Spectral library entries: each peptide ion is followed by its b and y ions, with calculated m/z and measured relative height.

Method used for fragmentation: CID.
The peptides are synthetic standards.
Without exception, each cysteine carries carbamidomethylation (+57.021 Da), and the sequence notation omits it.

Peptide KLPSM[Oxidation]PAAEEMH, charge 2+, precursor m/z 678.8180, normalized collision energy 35
1228.534 / 46 "y11"
1201.559 / 305 "b11"
1115.450 / 402 "y10"
1070.519 / 141 "b10"
1018.397 / 40 "y9"
941.476 / 54 "b9"
931.365 / 35 "y8"
812.433 / 27 "b8"
784.329 / 353 "y7"
741.396 / 20 "b7"
687.277 / 9 "y6"
670.359 / 270 "b6"
616.240 / 75 "y5"
614.770 / 415 "y11++"
601.283 / 25 "b11++"
573.307 / 56 "b5"
558.228 / 999 "y10++"
545.202 / 67 "y4"
535.763 / 18 "b10++"
509.702 / 54 "y9++"
471.242 / 11 "b9++"
466.186 / 36 "y8++"
426.271 / 5 "b4"
416.160 / 36 "y3"
392.668 / 9 "y7++"
371.202 / 16 "b7++"
344.142 / 2 "y6++"
339.239 / 5 "b3"
287.117 / 71 "y2"
242.186 / 47 "b2"

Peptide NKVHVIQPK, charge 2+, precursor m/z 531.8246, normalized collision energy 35
948.599 / 4 "y8"
916.536 / 26 "b8"
820.504 / 746 "y7"
819.484 / 315 "b7"
721.436 / 999 "y6"
691.425 / 164 "b6"
584.377 / 208 "y5"
578.341 / 119 "b5"
485.308 / 230 "y4"
479.272 / 201 "b4"
474.803 / 547 "y8++"
458.772 / 23 "b8++"
410.756 / 66 "y7++"
410.245 / 66 "b7++"
372.224 / 88 "y3"
361.221 / 42 "y6++"
346.216 / 9 "b6++"
342.214 / 378 "b3"
244.166 / 205 "y2"
243.158 / 232 "y4++"
243.145 / 232 "b2"
240.140 / 2 "b4++"

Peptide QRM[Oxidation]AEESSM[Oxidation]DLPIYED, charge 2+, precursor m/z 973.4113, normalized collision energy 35
1683.735 / 8 "b14"
1661.656 / 3 "y14"
1520.672 / 131 "b13"
1514.620 / 5 "y13"
1443.583 / 7 "y12"
1407.588 / 1 "b12"
1314.541 / 34 "y11"
1310.535 / 999 "b11"
1197.451 / 153 "b10"
1185.498 / 50 "y10"
1098.466 / 50 "y9"
1082.424 / 49 "b9"
1011.434 / 39 "y8"
935.389 / 64 "b8"
909.382 / 583 "y15++"
906.893 / 453 "b15++"
864.399 / 58 "y7"
848.357 / 61 "b7"
842.371 / 223 "b14++"
761.325 / 155 "b6"
760.840 / 72 "b13++"
749.372 / 189 "y6"
704.298 / 76 "b12++"
636.288 / 963 "y5"
632.282 / 65 "b5"
599.229 / 35 "b10++"
541.716 / 14 "b9++"
539.235 / 17 "y4"
503.239 / 129 "b4"
468.198 / 5 "b8++"
432.202 / 7 "b3"
426.151 / 131 "y3"
285.167 / 2 "b2"

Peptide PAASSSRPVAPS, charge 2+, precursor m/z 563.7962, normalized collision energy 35
1029.532 / 87 "y11"
1021.543 / 2 "b11"
958.495 / 451 "y10"
924.490 / 999 "b10"
887.458 / 284 "y9"
853.453 / 233 "b9"
800.426 / 247 "y8"
754.384 / 6 "b8"
713.394 / 247 "y7"
657.331 / 226 "b7"
626.362 / 86 "y6"
515.270 / 4 "y11++"
511.275 / 252 "b11++"
501.230 / 15 "b6"
479.751 / 14 "y10++"
470.261 / 152 "y5"
462.749 / 284 "b10++"
427.230 / 52 "b9++"
414.198 / 43 "b5"
373.208 / 1 "y4"
357.201 / 1 "y7++"
329.169 / 13 "b7++"
327.166 / 78 "b4"
274.140 / 102 "y3"
240.134 / 117 "b3"
203.103 / 438 "y2"
169.097 / 93 "b2"

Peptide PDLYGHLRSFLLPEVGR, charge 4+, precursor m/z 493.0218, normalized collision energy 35
1299.684 / 1 "b11"
1186.600 / 1 "b10"
1039.532 / 1 "b9"
952.500 / 1 "b8"
930.541 / 1 "y8"
869.470 / 1 "b15++"
822.454 / 1 "y14++"
819.936 / 28 "b14++"
796.399 / 1 "b7"
783.472 / 1 "y7"
755.414 / 1 "b13++"
740.923 / 2 "y13++"
712.412 / 2 "y12++"
706.888 / 999 "b12++"
683.315 / 3 "b6"
670.388 / 8 "y6"
650.346 / 745 "b11++"
643.883 / 6 "y11++"
624.676 / 14 "y16+++"
593.804 / 15 "b10++"
587.341 / 4 "y10++"
586.333 / 17 "y15+++"
579.982 / 11 "b15+++"
557.304 / 506 "y5"
548.639 / 4 "y14+++"
546.959 / 49 "b14+++"
546.256 / 1 "b5"
520.270 / 2 "b9++"
509.290 / 1 "y9++"
503.945 / 14 "b13+++"
494.284 / 1 "y13+++"
475.277 / 34 "y12+++"
471.594 / 769 "b12+++"
460.251 / 99 "y4"
433.900 / 143 "b11+++"
429.591 / 4 "y11+++"
398.703 / 4 "b7++"
396.205 / 7 "b10+++"
392.240 / 3 "y7++"
391.896 / 3 "y10+++"
347.182 / 2 "b9+++"
342.161 / 5 "b6++"
335.698 / 23 "y6++"
331.209 / 90 "y3"
326.171 / 7 "b3"
318.171 / 1 "b8+++"
279.156 / 652 "y5++"
232.140 / 17 "y2"
213.087 / 3 "b2"
175.119 / 6 "y1"
166.108 / 2 "y3++"

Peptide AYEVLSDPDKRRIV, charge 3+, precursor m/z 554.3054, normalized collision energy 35
990.441 / 14 "b9"
883.547 / 7 "y7"
875.415 / 1 "b8"
795.436 / 36 "y13++"
786.494 / 3 "y6"
778.362 / 19 "b7"
772.415 / 6 "b13++"
713.904 / 999 "y12++"
671.468 / 9 "y5"
663.335 / 11 "b6"
649.383 / 581 "y11++"
637.822 / 1 "b11++"
599.849 / 615 "y10++"
576.303 / 32 "b5"
543.373 / 112 "y4"
543.307 / 112 "y9++"
499.791 / 63 "y8++"
463.219 / 64 "b4"
442.277 / 271 "y7++"
387.271 / 4 "y3"
364.150 / 91 "b3"
336.237 / 181 "y5++"
272.190 / 10 "y4++"
235.108 / 117 "b2"
231.170 / 3 "y2"

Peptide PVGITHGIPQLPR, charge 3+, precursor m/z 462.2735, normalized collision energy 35
1113.641 / 1 "b11"
1018.579 / 1 "y9"
1000.557 / 1 "b10"
917.532 / 6 "y8"
780.473 / 56 "y7"
775.446 / 150 "b8"
723.451 / 16 "y6"
662.362 / 113 "b7"
644.380 / 194 "y12++"
610.367 / 699 "y5"
605.341 / 18 "b6"
594.846 / 999 "y11++"
566.335 / 17 "y10++"
557.324 / 7 "b11++"
513.314 / 36 "y4"
509.793 / 24 "y9++"
500.782 / 20 "b10++"
468.282 / 5 "b5"
436.753 / 5 "b9++"
388.227 / 334 "b8++"
385.256 / 44 "y3"
367.234 / 10 "b4"
362.229 / 8 "y6++"
331.685 / 305 "b7++"
305.687 / 480 "y5++"
303.174 / 55 "b6++"
272.172 / 19 "y2"
257.161 / 1 "y4++"
254.150 / 8 "b3"
197.128 / 62 "b2"
193.132 / 1 "y3++"
175.119 / 6 "y1"

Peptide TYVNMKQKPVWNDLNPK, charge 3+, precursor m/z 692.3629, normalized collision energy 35
1375.719 / 3 "b11"
1338.716 / 9 "y11"
1210.658 / 45 "y10"
1189.640 / 30 "b10"
1090.571 / 38 "b9"
1082.563 / 288 "y9"
993.519 / 133 "b8"
987.517 / 98 "y16++"
985.510 / 99 "y8"
964.988 / 112 "b16++"
916.462 / 220 "b15++"
905.985 / 999 "y15++"
886.442 / 377 "y7"
865.424 / 162 "b7"
859.440 / 86 "b14++"
856.451 / 720 "y14++"
802.898 / 654 "b13++"
799.430 / 354 "y13++"
745.385 / 112 "b12++"
737.365 / 125 "b6"
733.909 / 229 "y12++"
700.362 / 140 "y6"
669.862 / 453 "y11++"
609.270 / 229 "b5"
605.833 / 209 "y10++"
595.324 / 105 "b10++"
586.320 / 211 "y5"
541.785 / 220 "y9++"
497.263 / 67 "b8++"
493.259 / 30 "y8++"
478.230 / 101 "b4"
471.293 / 307 "y4"
443.725 / 86 "y7++"
433.215 / 84 "b7++"
369.186 / 48 "b6++"
364.187 / 72 "b3"
358.208 / 88 "y3"
265.118 / 191 "b2"
244.166 / 150 "y2"
236.150 / 3 "y4++"

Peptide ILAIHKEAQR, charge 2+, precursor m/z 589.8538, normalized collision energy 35
1065.616 / 9 "y9"
1004.589 / 66 "b9"
952.532 / 299 "y8"
881.495 / 178 "y7"
876.530 / 29 "b8"
805.493 / 75 "b7"
768.411 / 999 "y6"
676.450 / 140 "b6"
631.352 / 575 "y5"
548.355 / 211 "b5"
533.312 / 394 "y9++"
503.257 / 383 "y4"
502.798 / 19 "b9++"
476.770 / 915 "y8++"
441.251 / 285 "y7++"
411.297 / 36 "b4"
403.250 / 4 "b7++"
384.709 / 444 "y6++"
374.215 / 166 "y3"
316.180 / 10 "y5++"
303.178 / 32 "y2"
298.213 / 254 "b3"
227.175 / 214 "b2"
175.119 / 30 "y1"